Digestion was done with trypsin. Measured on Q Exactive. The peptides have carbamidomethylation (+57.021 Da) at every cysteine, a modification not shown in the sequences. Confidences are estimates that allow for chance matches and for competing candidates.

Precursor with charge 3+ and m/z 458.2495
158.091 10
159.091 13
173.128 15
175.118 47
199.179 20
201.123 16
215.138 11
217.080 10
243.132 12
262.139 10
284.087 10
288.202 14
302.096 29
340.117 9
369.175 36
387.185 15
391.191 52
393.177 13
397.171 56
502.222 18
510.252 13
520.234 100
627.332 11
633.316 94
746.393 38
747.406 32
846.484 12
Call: EGDILVLLESER - tentative / EGDILVLIESER - tentative
Observed mass: 1371.727 Da
Annotated peaks, taking the likeliest candidate:
158.091 10 [y1-NH3]
159.091 13 [?]
173.128 15 [?]
175.118 47 [y1]
199.179 20 [?]
201.123 16 [?]
215.138 11 [int LE-CO]
217.080 10 [int ES]
243.132 12 [int LE]
262.139 10 [?]
284.087 10 [b3-H2O]
288.202 14 [?]
302.096 29 [b3]
340.117 9 [?]
369.175 36 [?]
387.185 15 [?]
391.191 52 [y3]
393.177 13 [?]
397.171 56 [b4-H2O]
502.222 18 [y4-H2O]
510.252 13 [b5-H2O]
520.234 100 [y4]
627.332 11 [b6]
633.316 94 [y5]
746.393 38 [y6]
747.406 32 [?]
846.484 12 [?]